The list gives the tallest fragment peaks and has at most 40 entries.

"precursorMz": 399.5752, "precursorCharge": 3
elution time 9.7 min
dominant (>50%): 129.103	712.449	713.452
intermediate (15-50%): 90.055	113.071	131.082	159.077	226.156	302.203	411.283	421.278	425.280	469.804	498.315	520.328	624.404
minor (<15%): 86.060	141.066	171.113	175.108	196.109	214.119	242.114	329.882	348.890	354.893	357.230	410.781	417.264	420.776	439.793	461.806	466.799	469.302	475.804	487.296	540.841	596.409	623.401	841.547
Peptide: GTTPKPKRAAVA
Confidence: 99%
Mods: none; Chemical formula: C52H93N17O15; Calculated monoisotopic mass: 1195.7037 Da; Error: +0.1 ppm; Backbone bonds with an ion: 6 of 11; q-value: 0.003; Protein: Large ribosomal subunit protein eL37 (RPL37, P61927); Specificity: one end was not made by the enzyme; Order taken from the database: G1-T2, P6-K7, R8-V11
Fragment annotation:
90.055 → y1
131.082 → a2
141.066 → b2-18
159.077 → b2
171.113 → y2-18
242.114 → b3-18
420.776 → y8(2+)
469.302 → y9(2+)
487.296 → y5
623.401 → int(PKRAAV)
712.449 → y7

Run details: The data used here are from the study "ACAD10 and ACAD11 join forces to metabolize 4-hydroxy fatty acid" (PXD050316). The sample originates from Homo sapiens. The sample: material: cell lysate affinity pull-down; extract: anti-HA pull-down. Protease: Glu-C. Recorded with HCD fragmentation (instrument: Orbitrap Fusion Lumos).